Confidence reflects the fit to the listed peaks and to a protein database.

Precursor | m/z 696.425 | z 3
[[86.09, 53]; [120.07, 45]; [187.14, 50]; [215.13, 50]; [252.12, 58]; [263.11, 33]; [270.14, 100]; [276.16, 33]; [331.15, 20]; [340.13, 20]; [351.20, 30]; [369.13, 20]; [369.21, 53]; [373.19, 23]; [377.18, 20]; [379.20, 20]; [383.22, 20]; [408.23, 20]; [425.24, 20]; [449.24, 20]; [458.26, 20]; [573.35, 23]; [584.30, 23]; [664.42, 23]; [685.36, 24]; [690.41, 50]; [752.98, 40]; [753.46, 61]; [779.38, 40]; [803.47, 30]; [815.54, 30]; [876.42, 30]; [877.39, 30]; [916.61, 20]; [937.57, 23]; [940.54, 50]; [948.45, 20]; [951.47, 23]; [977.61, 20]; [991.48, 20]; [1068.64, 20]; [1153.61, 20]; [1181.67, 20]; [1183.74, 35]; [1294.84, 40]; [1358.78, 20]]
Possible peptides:
- TLPATVPLLLQHILSTLEK | 90%
Modifications: none
Molecular formula: C97H167N23O27
Monoisotopic mass: 2086.2402 Da
Bond coverage: 5 of 18
Protein: Telomerase protein component 1 (TEP1, Q99973)
Species: Homo sapiens
Order taken from the database: T1-L9, L10-Q11, L14-L17, E18-K19
Fragment annotation:
[[86.09, 53] (none); [120.07, 45] (none); [187.14, 50] (none); [215.13, 50] (none); [252.12, 58] (none); [263.11, 33] (none); [270.14, 100] (none); [276.16, 33] (y2); [331.15, 20] (none); [340.13, 20] (none); [351.20, 30] (none); [369.13, 20] (none); [369.21, 53] (none); [373.19, 23] (none); [377.18, 20] (none); [379.20, 20] (none); [383.22, 20] (none); [408.23, 20] (none); [425.24, 20] (none); [449.24, 20] (none); [458.26, 20] (none); [573.35, 23] (none); [584.30, 23] (none); [664.42, 23] (none); [685.36, 24] (none); [690.41, 50] (y6); [752.98, 40] (none); [753.46, 61] (none); [779.38, 40] (none); [803.47, 30] (y7); [815.54, 30] (none); [876.42, 30] (none); [877.39, 30] (none); [916.61, 20] (none); [937.57, 23] (none); [940.54, 50] (y8); [948.45, 20] (none); [951.47, 23] (none); [977.61, 20] (none); [991.48, 20] (none); [1068.64, 20] (none); [1153.61, 20] (none); [1181.67, 20] (y10); [1183.74, 35] (none); [1294.84, 40] (none); [1358.78, 20] (none)]

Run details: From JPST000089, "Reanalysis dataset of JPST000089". Source species: Homo sapiens. Experimental condition: strain: TIG-120; material: dermal fibroblast cells. For digestion, trypsin was used. Analysis was carried out on TripleTOF 5600.